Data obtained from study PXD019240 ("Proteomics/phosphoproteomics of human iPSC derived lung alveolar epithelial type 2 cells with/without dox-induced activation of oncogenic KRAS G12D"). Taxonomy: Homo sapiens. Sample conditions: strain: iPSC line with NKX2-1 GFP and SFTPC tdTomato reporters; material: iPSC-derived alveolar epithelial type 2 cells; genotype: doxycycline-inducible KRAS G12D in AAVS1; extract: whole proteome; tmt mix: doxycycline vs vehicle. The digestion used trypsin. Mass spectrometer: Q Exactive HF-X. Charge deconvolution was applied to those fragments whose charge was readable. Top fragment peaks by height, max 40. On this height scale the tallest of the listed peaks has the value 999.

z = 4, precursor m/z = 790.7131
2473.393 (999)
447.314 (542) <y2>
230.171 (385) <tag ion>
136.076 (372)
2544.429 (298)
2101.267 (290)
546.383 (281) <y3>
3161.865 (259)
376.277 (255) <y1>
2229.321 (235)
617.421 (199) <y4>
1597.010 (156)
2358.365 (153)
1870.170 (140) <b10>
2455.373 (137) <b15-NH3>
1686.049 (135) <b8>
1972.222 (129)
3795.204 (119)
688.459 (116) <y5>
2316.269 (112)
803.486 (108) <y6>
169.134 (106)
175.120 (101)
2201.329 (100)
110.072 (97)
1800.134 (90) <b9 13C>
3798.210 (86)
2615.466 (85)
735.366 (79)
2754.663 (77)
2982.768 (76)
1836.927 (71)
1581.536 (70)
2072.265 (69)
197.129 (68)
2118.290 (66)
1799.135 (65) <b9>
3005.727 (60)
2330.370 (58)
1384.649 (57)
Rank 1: (+229.16)-QLEEK(+229.16)EK(+229.16)LLATEQEDAAVAK(+229.16), 90%
Mods: a TMT 6/10/11-plex tag on the N-terminus, a TMT 6/10/11-plex tag on K5, a TMT 6/10/11-plex tag on K7 and a TMT 6/10/11-plex tag on K20; Elemental formula: C128[13C]16H243N29[15N]4O44; Calculated monoisotopic mass: 3158.8210 Da; Mass error: +0.7 ppm; Bonds covered: 9 of 19; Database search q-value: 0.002; Protein's organism: Homo sapiens; Precursor neutral mass: 3158.823 Da